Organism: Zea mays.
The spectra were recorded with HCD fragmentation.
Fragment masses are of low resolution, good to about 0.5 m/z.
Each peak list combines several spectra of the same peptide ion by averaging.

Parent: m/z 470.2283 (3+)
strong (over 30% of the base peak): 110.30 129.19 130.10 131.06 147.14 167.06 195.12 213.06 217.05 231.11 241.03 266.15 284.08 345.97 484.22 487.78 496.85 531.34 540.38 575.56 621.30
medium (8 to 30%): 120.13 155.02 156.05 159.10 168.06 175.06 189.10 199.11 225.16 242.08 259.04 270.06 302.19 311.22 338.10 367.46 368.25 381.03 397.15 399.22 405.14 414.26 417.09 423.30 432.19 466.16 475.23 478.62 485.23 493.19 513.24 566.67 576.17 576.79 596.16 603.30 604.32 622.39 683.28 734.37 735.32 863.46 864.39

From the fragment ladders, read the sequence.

A neutral mass of 1407.663 Da follows from the precursor at m/z 470.2283 with charge 3+.

From a start of water plus a proton (19.018), the y ions read from the C-terminal end:
y1 147.14: +128.12 = K/Q
y2 284.08: +136.94 = H
y3 397.15: +113.07 = L/I
y4 484.22: +87.07 = S
y5 621.30: +137.08 = H
y6 734.37: +113.07 = L/I
y7 863.46: +129.09 = E
Intact peptide (MH+) less the final y ion: 545.21 = an unread stretch

b series, read from the N-terminus, beginning at a proton (1.007):
b2 259.04: +258.03 = perhaps E + E
b4 417.09: +158.05 = possibly A + S, or G + T (order not shown)

The complement of y 863.46 lies 129.13 from b 417.09: E

From these steps alone: [258.03][158.05]EELHSLH(K/Q). Mass does not tell L from I, so L stands for either.

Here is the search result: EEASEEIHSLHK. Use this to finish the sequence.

258.03 Da is EE, whose residues add up to 258.085.
158.05 Da is AS, whose residues add up to 158.069.
Peptide mass: 1407.663 Da (calculated).

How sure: high, 99%
Fragment ions:
  147.14 y(1)
  199.11 y(3)^2+
  231.11 a(2)
  241.03 b(2)-H2O
  259.04 b(2)
  266.15 y(2)-H2O
  284.08 y(2)
  311.22 y(5)^2+
  338.10 b(6)^2+
  397.15 y(3)
  417.09 b(4)
  432.19 y(7)^2+
  484.22 y(4)
  485.23 y(4) M+1
  496.85 y(8)^2+
  540.38 y(9)^2+
  575.56 y(10)^2+
  603.30 y(5)-H2O
  621.30 y(5)
  622.39 y(5) M+1
  734.37 y(6)
  735.32 y(6) M+1
  863.46 y(7)
  864.39 y(7) M+1